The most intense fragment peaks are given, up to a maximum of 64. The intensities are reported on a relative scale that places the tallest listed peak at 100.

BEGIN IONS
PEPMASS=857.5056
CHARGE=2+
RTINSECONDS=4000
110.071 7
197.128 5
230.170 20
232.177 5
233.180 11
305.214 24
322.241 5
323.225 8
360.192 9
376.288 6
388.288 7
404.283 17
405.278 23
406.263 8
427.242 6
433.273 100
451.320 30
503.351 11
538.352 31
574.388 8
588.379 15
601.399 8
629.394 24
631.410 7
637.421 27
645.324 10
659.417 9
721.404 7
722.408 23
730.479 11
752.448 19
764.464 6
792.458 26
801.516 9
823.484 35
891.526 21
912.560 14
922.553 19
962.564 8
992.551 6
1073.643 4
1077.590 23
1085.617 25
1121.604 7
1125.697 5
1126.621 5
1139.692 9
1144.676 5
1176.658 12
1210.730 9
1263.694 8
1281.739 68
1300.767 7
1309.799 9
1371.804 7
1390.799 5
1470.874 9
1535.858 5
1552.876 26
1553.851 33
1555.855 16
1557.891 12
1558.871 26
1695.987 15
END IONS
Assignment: (tmtpro)-QPVYVADVSK(tmtpro), probability 0.99
Formula: C66[13C]14H130N14[15N]4O22 | Calculated mass: 1712.9958 Da | Explained intensity: 56% | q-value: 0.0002 | Organism: Rattus norvegicus | Order taken from the database: P2-V3
Fragment annotation: 197.128 is PV internal | 305.214 is tag ion | 360.192 is PVY internal | 405.278 is a1 | 433.273 is b1 | 451.320 is y1 | 538.352 is y2 | 601.399 is a3 | 629.394 is b3 | 637.421 is y3 | 645.324 is PVYVAD internal | 752.448 is y4 | 764.464 is a4 | 792.458 is b4 | 823.484 is y5 | 891.526 is b5 | 922.553 is y6 | 962.564 is b6 | 1077.590 is b7 | 1085.617 is y7 | 1176.658 is b8 | 1263.694 is b9 | 1281.739 is y9

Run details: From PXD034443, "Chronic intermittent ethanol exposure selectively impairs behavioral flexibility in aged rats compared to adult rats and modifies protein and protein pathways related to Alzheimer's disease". Species: Rattus norvegicus. Digestion: trypsin. Measured on Q Exactive HF.